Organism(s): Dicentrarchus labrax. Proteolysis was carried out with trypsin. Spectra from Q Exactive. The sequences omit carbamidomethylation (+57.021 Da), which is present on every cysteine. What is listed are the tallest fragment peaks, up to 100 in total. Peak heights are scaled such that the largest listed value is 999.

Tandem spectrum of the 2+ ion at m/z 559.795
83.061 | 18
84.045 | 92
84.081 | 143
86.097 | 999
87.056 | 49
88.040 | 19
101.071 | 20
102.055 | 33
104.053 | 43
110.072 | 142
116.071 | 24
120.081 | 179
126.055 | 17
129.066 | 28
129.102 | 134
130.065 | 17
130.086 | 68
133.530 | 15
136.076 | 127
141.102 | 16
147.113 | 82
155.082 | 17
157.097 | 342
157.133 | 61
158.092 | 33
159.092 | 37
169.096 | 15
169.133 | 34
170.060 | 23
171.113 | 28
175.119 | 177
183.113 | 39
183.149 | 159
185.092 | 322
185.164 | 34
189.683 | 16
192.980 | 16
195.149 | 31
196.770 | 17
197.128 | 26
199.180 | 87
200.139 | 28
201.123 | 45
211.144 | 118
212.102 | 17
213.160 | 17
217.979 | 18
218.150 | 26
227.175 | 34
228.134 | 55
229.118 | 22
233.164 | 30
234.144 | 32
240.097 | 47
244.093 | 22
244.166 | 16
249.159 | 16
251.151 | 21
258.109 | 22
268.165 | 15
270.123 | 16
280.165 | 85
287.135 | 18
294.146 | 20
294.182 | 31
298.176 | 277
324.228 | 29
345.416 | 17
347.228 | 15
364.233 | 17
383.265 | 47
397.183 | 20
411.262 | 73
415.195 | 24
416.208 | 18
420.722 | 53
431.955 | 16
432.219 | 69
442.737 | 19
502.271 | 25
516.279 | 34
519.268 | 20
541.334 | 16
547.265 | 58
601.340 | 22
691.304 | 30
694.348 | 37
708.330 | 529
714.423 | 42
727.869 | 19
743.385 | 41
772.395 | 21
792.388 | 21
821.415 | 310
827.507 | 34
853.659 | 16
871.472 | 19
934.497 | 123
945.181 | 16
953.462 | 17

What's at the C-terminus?
R, that is, arginine.

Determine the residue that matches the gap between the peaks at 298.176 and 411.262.
Peak-to-peak difference 113.086; matches leucine or isoleucine (L/I), residue mass 113.084.

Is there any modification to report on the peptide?
Nope.

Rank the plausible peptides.
SPLLFEQER, 0.99

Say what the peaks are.
84.045 [Imm-E-H2O], 86.097 [Imm-L/I], 101.071 [Imm-Q], 102.055 [Imm-E], 120.081 [Imm-F], 157.097 [a2], 158.092 [y1-NH3], 175.119 [y1], 183.149 [int(PL-CO)], 185.092 [b2], 199.180 [int(LL-CO)], 211.144 [int(PL)], 227.175 [int(LL)], 240.097 [int(EQ-H2O)], 258.109 [int(EQ)], 280.165 [b3-H2O], 287.135 [y2-NH3], 298.176 [b3], 324.228 [int(PLL)], 383.265 [a4], 411.262 [b4], 415.195 [y3-NH3], 432.219 [y3], 516.279 [y8^2], 691.304 [y5-NH3], 708.330 [y5], 821.415 [y6], 934.497 [y7]

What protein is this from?
Unconventional myosin-Id (MYO1D, E6ZI11), residues 607 to 615 (shared; other genes: 10).

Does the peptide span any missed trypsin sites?
No, none.

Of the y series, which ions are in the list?
y1, y3, y5, y6, y7 and y8.

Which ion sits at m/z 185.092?
The m/z 185.092 peak is b2, meaning the first 2 residues (SP), charge 1+.